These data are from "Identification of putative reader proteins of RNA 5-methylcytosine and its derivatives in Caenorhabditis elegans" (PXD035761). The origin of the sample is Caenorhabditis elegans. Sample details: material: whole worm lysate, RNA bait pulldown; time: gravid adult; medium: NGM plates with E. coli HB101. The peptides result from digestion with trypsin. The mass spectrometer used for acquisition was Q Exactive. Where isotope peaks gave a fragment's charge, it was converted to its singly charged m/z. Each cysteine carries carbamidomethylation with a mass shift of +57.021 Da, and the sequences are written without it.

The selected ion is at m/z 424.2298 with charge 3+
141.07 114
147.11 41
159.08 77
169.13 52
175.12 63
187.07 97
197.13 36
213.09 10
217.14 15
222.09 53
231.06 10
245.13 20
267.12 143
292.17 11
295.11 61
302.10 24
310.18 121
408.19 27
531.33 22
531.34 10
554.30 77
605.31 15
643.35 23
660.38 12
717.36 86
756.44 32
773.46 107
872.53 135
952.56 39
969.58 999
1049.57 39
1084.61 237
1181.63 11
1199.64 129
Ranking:
* ADDPVLESLRR, probability 99%
Chemical formula: C53H91N17O19
Precursor error: -0.1 ppm
Matched intensity: 72%
Protein match: Glycogen [starch] synthase (gsy-1, Q9U2D9)
Location: 473-483
Neutral mass: 1269.668 Da
Order taken from the database: S8-R10
Assignments: 159.08 = a2+, 169.13 = internal PV-CO, 175.12 = y1+, 187.07 = b2+, 197.13 = internal PV, 213.09 = internal DP, 231.06 = internal DD, 302.10 = b3+, 531.33 = y4+, 643.35 = y5-NH3+, 660.38 = y5+, 756.44 = y6-NH3+, 773.46 = y6+, 872.53 = y7+, 952.56 = y8-NH3+, 969.58 = y8+, 1084.61 = y9+, 1181.63 = y10-H2O+, 1199.64 = y10+